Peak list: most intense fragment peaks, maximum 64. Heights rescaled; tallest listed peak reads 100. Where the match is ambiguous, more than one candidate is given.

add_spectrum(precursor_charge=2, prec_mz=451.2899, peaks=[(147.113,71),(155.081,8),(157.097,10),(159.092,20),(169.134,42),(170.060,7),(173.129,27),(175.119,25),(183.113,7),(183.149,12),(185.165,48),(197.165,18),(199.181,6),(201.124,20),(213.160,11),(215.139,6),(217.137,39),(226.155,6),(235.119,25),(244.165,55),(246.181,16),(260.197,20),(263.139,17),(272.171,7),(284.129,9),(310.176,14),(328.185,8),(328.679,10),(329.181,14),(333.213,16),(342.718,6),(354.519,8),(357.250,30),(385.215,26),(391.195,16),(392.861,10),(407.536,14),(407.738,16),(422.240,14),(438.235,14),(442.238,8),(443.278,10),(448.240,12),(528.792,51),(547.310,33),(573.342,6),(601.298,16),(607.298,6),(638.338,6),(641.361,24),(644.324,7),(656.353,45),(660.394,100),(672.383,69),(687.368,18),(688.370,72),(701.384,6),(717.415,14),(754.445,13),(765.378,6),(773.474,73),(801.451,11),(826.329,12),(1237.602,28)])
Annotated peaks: 147.113 is y1 | 246.181 is y2 | 333.213 is y3 | 448.240 is y4 | 547.310 is y5 | 660.394 is y6 | 773.474 is y7 | 328.185 is int IVD
Hits:
1. KLIVDSVK: 0.99
Modifications: none; Molecular formula: C41H76N10O12; Calculated monoisotopic mass: 900.5644 Da; Explained intensity: 24%; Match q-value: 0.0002; From protein: Double-strand-break repair protein rad21 homolog (Rad21, Q61550); Protein positions: 323-330; Measured neutral mass: 900.565 Da

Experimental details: organism=Mus musculus. Sample details: material: RNA pull-down eluate from differentiated neuronal cell lysate; extract: desthiobiotinylated RNA affinity purification. The protease used was trypsin. The mass spectrometer was Q Exactive HF. Processing: isotope clusters collapsed and converted to charge 1; other peaks left as measured.